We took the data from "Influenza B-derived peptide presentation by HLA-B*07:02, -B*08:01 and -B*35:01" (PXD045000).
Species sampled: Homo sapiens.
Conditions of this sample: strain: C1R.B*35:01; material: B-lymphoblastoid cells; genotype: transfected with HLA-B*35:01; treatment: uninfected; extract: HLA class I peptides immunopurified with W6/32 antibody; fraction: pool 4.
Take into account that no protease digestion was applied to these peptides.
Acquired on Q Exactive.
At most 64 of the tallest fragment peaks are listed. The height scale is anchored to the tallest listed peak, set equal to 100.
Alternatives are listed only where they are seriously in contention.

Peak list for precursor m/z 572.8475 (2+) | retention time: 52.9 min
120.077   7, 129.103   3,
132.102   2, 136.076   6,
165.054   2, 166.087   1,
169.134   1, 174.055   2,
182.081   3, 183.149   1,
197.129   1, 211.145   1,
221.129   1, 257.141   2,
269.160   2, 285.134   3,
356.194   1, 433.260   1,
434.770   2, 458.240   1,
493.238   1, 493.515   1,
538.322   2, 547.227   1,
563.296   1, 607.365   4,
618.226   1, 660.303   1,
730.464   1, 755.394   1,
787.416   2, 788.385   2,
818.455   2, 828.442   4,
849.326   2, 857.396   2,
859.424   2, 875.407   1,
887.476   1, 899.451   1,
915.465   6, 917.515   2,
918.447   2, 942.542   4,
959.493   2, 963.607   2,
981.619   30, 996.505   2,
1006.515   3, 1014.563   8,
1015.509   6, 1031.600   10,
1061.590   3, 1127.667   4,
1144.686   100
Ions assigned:
ion	m/z
y1	182.081
y4	607.365
y8	1031.600
b2	211.145
b5	538.322
b8	963.607
y6-NH3	818.455
y7-NH3	917.515
y8-NH3	1014.563
a2	183.149
parent	1144.686
imm Y	136.076
Likeliest peptide: IPVLDRIRY
Confidence in the match: 0.99
Calculated mass: 1143.6764 Da; Matched intensity: 54%; Cleavages seen: 4 of 8; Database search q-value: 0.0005; Protein match: Stomatin-like protein 2, mitochondrial (STOML2, Q9UJZ1); Position in protein: 67-75; Observed mass: 1143.680 Da; Stretches of unproven order: V3-D5, R6-R8
Looks chimeric with: HFDFIQSHI (2+, m/z 572.29): y1 132.102, y2 269.160, b2 285.134, y3 356.194, b4 547.227, y7 859.424, b7 875.407